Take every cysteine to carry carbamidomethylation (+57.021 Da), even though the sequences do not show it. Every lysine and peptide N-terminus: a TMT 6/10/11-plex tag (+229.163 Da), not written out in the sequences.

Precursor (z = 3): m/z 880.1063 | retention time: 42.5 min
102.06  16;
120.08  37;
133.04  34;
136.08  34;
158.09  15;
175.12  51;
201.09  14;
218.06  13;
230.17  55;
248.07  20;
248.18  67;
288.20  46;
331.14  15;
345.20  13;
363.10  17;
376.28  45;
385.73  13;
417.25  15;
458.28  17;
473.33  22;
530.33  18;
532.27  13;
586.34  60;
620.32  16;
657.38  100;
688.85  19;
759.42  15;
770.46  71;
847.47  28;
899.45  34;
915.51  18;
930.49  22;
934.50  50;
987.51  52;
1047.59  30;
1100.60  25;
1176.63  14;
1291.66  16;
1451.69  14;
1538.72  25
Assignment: DLQAICGISCDELSSMVLELR
Confidence: very strong, 99%
Molecular formula: C107[13C]4H189N28[15N]O38S3
Matched intensity: 71%
Backbone bonds with an ion: 18 of 20
Species: Homo sapiens
Neutral mass: 2637.297 Da
Annotated peaks:
- 657.38: b4
- 770.46: b5
- 586.34: b3
- 230.17: whole tag
- 987.51: b7
- 175.12: y1
- 934.50: y8
- 288.20: y2
- 133.04: imm(C(cam))
- 1047.59: y9
- 847.47: y7
- 1100.60: b8
- 1538.72: y13
- 930.49: b6
- 248.07: SC internal
- 530.33: y4
- 363.10: SCD internal
- 458.28: b2
- 102.06: imm(E)
- 1291.66: y11
- 331.14: ICG internal
- 417.25: y3
- 158.09: y1-NH3
- 1176.63: y10
- 1451.69: y12
- 218.06: CG internal
- 345.20: b1

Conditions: Sample species: Homo sapiens. Cleavage enzyme: trypsin. Ion dissociation was performed by HCD.